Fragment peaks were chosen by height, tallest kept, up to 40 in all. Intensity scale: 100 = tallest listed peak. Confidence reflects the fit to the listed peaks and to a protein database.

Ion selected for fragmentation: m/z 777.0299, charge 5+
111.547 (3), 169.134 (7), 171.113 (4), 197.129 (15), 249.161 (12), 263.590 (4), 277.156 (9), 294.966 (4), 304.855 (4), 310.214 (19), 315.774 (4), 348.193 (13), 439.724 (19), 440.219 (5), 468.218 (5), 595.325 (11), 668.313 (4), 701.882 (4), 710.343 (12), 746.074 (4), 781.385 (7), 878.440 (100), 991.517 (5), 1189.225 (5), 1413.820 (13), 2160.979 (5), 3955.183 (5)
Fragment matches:
y5	595.325
y6	710.343
y7	781.385
y8	878.440
y8^2	439.724
y9	991.517
y13	1413.820
b2	277.156
b3	348.193
a2	249.161
internal PV-CO	169.134
internal AV	171.113
internal PV	197.129
internal IPV	310.214
Proposed peptides:
- IYAVSTSVGPGAANLVAAAGTALANNIPVLLIPADTFATR, probability 60%
Precursor neutral mass: 3880.113 Da

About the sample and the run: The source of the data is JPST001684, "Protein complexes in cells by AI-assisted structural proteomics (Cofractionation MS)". Material from Bacillus subtilis subsp. subtilis str. 168 was analysed. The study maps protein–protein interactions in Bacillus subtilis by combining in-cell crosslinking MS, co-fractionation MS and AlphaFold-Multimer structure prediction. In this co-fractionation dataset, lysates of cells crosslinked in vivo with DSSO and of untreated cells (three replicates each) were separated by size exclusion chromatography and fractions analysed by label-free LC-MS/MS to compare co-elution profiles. Conditions of this sample: strain: 168. Enzyme: trypsin. The measurements were made on Q Exactive.